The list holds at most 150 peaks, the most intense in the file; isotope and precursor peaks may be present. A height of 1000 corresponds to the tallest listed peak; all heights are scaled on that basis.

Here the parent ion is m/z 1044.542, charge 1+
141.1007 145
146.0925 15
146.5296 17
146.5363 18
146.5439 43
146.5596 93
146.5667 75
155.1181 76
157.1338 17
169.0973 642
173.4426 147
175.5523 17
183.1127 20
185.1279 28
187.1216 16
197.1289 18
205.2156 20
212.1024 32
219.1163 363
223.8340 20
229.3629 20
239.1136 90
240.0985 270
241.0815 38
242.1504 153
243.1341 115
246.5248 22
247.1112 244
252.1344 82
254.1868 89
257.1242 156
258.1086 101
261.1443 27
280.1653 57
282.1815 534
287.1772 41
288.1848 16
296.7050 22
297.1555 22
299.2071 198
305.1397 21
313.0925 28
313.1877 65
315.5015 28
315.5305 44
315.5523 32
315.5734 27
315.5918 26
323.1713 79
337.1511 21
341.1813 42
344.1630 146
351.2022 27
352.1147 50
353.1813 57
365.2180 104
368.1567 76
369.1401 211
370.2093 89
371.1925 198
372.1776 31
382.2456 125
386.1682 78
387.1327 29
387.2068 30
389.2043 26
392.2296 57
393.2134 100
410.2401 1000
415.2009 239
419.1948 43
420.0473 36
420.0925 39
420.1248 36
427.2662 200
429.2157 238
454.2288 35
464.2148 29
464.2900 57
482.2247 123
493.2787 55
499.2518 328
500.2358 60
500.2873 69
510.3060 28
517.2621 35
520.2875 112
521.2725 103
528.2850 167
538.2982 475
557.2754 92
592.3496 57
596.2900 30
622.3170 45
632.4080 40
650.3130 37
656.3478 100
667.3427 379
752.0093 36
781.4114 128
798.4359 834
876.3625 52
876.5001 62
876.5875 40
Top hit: M(ox)VPALQQEL
Conf.: 0.99
Other contenders: -
Modified residues: oxidation on M1; Elemental formula: C45H77N11O15S; Share of listed intensity explained: 53%; Cleavages seen: 6 of 8; Protein: Isochorismatase domain-containing protein 2 (ISOC2, Q96AB3); Residues: 87-95; Observed mass: 1043.535 Da; Residues the ladder does not order: M1-V2, E8-L9
Peaks accounted for:
183.1127,b2-CH4SO
219.1163,a2
243.1341,y2-H2O
247.1112,b2
261.1443,y2
280.1653,b3-CH4SO
282.1815,int PAL
313.1877,int ALQ
344.1630,b3
351.2022,b4-CH4SO
368.1567,int QQE-H2O
370.2093,int LQQ
371.1925,y3-H2O
386.1682,int QQE
387.2068,a4
389.2043,y3
410.2401,int PALQ
415.2009,b4
464.2900,b5-CH4SO
499.2518,y4-H2O
500.2358,y4-NH3
500.2873,a5
517.2621,y4
528.2850,b5
538.2982,int PALQQ
592.3496,b6-CH4SO
656.3478,b6
667.3427,int PALQQE
781.4114,y7-NH3
798.4359,y7

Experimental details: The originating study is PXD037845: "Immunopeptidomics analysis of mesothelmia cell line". Sample source (organism): Homo sapiens. The peptides were not produced by a protease digestion step. Analysis was carried out on Orbitrap Fusion.